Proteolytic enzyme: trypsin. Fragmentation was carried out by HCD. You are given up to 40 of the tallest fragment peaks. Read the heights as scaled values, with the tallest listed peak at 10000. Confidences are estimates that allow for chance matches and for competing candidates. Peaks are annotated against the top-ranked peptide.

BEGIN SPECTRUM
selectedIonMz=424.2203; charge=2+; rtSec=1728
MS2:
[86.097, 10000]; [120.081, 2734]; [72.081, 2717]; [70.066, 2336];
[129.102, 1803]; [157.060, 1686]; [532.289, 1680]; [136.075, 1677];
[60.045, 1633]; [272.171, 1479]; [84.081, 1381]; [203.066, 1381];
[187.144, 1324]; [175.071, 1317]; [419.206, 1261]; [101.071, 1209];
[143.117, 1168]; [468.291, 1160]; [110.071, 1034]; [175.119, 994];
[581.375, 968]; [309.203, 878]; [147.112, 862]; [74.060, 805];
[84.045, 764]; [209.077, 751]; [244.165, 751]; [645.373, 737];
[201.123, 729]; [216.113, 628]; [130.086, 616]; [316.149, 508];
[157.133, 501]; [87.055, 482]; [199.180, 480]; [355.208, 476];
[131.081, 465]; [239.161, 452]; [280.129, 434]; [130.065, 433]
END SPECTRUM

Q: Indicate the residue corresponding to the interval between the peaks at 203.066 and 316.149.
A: Observed 113.083, residue mass 113.084, matched to leucine or isoleucine (L/I).

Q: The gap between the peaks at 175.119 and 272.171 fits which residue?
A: They sit 97.052 apart, and that matches proline (P) (residue mass 97.053).

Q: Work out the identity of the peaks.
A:
175.119 y_1 +R
272.171 y_2 +P
419.206 y_3 +M(+15.99)
532.289 y_4 +L
645.373 y_5 +L
203.066 b_2 +SD
316.149 b_3 +L
355.208 y_3-CH4SO
468.291 y_4-CH4SO
581.375 y_5-CH4SO
60.045 a_1
175.071 a_2
70.066 imm P
86.097 imm L/I

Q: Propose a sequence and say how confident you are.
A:
1) SDLLM(+15.99)PR (0.99)

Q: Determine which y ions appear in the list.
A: y1, y2, y3, y4 and y5.

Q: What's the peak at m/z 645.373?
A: For m/z 645.373, the assignment is y_5: the last 5 residues (LLMPR), charge 1+.

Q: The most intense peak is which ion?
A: The annotation at m/z 86.097 is imm L/I, which stands for the immonium ion of leucine or isoleucine.

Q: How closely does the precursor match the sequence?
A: Compared with the calculated m/z (424.2207), the error amounts to -1.1 ppm.